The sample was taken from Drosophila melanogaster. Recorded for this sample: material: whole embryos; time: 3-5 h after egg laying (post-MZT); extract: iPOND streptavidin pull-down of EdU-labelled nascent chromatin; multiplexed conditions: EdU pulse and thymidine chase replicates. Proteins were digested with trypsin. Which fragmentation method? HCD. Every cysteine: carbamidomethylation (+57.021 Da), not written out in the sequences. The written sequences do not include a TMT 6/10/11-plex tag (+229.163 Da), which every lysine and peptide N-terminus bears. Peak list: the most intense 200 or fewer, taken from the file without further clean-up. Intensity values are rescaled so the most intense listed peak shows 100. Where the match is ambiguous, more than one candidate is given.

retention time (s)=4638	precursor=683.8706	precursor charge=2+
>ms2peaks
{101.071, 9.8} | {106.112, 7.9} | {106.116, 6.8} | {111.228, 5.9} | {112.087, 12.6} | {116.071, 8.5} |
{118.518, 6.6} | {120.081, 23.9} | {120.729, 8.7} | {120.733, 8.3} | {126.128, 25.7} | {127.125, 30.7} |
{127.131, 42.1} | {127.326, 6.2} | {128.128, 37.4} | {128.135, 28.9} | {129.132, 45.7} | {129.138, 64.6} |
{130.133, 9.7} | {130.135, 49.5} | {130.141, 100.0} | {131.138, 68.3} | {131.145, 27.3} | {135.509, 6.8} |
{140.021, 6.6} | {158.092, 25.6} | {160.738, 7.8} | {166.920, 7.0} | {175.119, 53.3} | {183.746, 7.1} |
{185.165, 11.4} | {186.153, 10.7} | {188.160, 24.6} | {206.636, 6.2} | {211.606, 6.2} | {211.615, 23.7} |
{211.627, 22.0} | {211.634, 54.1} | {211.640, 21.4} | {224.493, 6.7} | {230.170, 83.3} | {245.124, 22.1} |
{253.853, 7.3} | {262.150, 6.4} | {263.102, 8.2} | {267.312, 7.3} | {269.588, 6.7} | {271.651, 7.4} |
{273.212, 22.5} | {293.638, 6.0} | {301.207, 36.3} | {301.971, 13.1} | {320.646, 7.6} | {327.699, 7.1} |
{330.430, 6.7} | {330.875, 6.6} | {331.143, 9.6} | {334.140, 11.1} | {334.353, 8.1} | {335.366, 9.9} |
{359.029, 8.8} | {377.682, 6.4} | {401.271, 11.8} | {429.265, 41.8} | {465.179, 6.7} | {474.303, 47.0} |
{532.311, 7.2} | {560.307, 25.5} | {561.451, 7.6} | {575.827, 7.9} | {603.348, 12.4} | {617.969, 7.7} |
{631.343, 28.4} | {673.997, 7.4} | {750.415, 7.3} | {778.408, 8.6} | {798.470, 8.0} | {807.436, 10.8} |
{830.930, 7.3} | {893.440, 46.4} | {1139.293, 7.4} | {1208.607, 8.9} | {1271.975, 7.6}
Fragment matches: y1 +R (175.119); y2 +S (262.150); y4 +IV (474.303); y7 +AFD (807.436); b1 +A (301.207); b2 +Q (429.265); b3 +M (560.307); b4 +A (631.343); b5 +F (778.408); b6 +D (893.440); y1-NH3 (158.092); y2-NH3 (245.124); a1 (273.212); a2 (401.271); a3 (532.311); a4 (603.348); a5 (750.415); int. FD (263.102); int. QMA (331.143); int. AFD (334.140); int. MAFD (465.179); Imm-Q (101.071); Imm-R-NH3 (112.087); Imm-F (120.081); tag ion (230.170); reporter (126.128); reporter (127.125); reporter (127.131); reporter (128.128); reporter (128.135); reporter (129.132); reporter (129.138); reporter (130.133); reporter (130.135); reporter (130.141); reporter (131.138); reporter (131.145)
Peptide candidates: {"AQMAFDIVSR": "99%"}
Mods: only the fixed ones
Intensity explained: 71%
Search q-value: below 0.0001
Residues whose order the peaks leave open: I7-V8